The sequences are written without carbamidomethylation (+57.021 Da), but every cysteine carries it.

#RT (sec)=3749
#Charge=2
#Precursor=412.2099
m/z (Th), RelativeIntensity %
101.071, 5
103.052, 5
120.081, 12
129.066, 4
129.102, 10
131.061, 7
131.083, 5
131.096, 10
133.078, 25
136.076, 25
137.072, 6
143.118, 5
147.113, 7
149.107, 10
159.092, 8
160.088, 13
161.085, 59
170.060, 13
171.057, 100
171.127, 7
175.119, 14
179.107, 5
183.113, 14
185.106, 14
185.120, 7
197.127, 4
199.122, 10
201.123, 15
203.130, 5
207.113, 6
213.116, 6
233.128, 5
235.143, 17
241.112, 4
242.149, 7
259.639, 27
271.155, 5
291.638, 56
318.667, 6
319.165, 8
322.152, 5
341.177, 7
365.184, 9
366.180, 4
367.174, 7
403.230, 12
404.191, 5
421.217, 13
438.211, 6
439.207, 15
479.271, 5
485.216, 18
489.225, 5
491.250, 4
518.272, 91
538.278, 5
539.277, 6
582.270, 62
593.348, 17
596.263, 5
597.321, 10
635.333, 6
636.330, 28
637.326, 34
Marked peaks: 175.119 = y1+, 322.152 = y2+, 485.216 = y3+, 582.270 = y4+, 291.638 = y4++, 129.066 = b2+, 242.149 = b3+, 421.217 = y3-CH4SO+, 518.272 = y4-CH4SO+, 259.639 = y4-CH4SO++, 101.071 = a2+, 136.076 = imm. Y
Assignment: AGLPYM(ox)R (95%)
Modified residues: oxidation on M6 | Calculated mass: 822.4058 Da | Mass error: -0.7 ppm | Intensity explained: 34% | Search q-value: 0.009 | Species: Physcomitrium patens | Measured neutral mass: 822.405 Da | Order not shown by the fragments: A1-G2

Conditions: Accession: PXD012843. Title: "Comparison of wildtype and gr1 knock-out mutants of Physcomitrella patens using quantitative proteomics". Source species: Physcomitrium patens. The sample: material: protonema; treatment: high light; time: 1 h; mixed genotypes: wild type background (plastid roGFP2 sensor line) and gr1 knockout. enzyme=trypsin. Precursors were fragmented using HCD; instrument: Q Exactive.